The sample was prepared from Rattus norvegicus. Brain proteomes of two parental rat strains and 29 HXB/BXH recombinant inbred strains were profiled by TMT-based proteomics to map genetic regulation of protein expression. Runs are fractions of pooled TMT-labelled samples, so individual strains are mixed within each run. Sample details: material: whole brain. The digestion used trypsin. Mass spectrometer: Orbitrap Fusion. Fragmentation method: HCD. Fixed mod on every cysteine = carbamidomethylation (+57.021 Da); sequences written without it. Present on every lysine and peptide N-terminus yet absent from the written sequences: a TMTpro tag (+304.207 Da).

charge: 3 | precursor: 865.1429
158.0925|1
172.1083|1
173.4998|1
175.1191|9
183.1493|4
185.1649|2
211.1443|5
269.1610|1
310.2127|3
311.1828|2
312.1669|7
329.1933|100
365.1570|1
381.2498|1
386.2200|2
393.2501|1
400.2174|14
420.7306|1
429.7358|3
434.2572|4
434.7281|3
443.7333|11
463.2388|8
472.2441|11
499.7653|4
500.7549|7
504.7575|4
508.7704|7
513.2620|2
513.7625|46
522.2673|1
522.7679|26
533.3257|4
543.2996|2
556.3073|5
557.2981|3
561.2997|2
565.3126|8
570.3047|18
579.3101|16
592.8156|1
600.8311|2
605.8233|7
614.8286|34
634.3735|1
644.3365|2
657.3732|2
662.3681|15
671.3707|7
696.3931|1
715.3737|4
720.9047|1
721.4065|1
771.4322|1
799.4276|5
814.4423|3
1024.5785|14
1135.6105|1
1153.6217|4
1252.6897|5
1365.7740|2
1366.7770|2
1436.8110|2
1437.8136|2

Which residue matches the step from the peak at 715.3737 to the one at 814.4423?
The interval measures 99.0686 and matches valine (V), residue mass 99.0684.

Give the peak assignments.
175.12 y1, 329.19 y3, 644.34 y6, 715.37 y7, 814.44 y8, 1024.58 y10, 1153.62 y11, 1252.69 y12, 1365.77 y13, 1436.81 y14, 434.26 b1, 533.33 b2, 662.37 b3, 799.43 b4, 400.22 b4²⁺, 443.73 b5²⁺, 472.24 b6²⁺, 522.77 b7²⁺, 579.31 b8²⁺, 614.83 b9²⁺, 671.37 b10²⁺, 720.90 b11²⁺, 158.09 y1-NH3, 311.18 y3-H2O, 312.17 y3-NH3, 1135.61 y11-H2O, 434.73 b5-H2O²⁺, 463.24 b6-H2O²⁺, 513.76 b7-H2O²⁺, 570.30 b8-H2O²⁺, 605.82 b9-H2O²⁺, 634.37 a3, 771.43 a4, 183.15 internal PL-CO, 211.14 internal PL, 310.21 internal PLV, 381.25 internal PLVA, 721.41 b11²⁺ isotope, 1366.78 y13 isotope, 1437.81 y14 isotope

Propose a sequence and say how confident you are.
EVEHSGTLALVEPLVASLDPGR
Estimated confidence: 0.99

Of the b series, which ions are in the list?
b1, b2, b3, b4, b5, b6, b7, b8, b9, b10 and b11.

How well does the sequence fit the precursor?
Theory gives m/z 865.1434; the error is then -0.6 ppm.

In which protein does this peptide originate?
NAD(+) hydrolase SARM1 (Sarm1, D3ZUM2), residues 286 to 307.